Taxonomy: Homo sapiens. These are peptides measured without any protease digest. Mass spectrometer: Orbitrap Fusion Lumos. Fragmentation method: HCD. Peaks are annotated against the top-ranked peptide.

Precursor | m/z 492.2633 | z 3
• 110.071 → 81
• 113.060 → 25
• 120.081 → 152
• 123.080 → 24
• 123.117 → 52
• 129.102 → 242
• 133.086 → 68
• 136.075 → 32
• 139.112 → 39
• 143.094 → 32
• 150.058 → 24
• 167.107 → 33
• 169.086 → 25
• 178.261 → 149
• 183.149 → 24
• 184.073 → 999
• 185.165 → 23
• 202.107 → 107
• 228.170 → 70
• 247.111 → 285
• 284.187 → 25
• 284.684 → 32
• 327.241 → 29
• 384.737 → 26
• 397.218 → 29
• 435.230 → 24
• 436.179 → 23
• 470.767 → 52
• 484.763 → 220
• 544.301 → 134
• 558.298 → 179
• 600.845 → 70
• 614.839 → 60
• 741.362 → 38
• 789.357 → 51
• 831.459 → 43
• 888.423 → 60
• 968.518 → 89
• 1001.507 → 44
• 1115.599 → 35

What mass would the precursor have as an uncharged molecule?
Subtract 1.00728 from the m/z and multiply the result by 3: 1473.768 Da.

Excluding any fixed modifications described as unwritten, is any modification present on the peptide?
Modifications to report: none.

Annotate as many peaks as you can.
150.058  y1
247.111  y2
228.170  b2
327.241  b3
831.459  b7
968.518  b8
484.763  b8^2
558.298  b9^2
614.839  b10^2
110.071  H immonium
120.081  F immonium

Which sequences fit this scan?
VKVLDFEHFLPM (almost certain, 99%)

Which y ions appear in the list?
y1 and y2.